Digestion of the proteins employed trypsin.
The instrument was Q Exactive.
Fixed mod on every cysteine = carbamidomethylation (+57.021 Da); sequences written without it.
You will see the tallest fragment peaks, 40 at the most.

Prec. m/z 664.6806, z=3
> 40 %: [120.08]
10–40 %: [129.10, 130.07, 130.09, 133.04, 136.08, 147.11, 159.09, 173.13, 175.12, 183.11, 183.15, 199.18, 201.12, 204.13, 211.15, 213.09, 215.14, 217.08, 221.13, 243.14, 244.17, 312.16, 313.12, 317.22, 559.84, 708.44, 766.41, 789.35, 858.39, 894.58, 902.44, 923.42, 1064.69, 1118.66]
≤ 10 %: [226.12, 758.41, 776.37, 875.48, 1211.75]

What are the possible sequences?
LSEMCCFAVTHLLILGK
Certainty: secure

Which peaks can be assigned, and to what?
imm. F = 120.08, y1-H2O = 129.10, y2 = 204.13, a2 = 173.13, y1 = 147.11, b3-H2O = 312.16, b2 = 201.12, y3 = 317.22, y1-NH3 = 130.09, imm. C(cam) = 133.04, b2-H2O = 183.11, y8 = 894.58, internal SE = 217.08, y13^2 = 766.41, y10 = 1064.69, y11 = 1211.75

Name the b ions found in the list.
b2.

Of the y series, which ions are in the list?
y1, y2, y3, y8, y10, y11 and y13.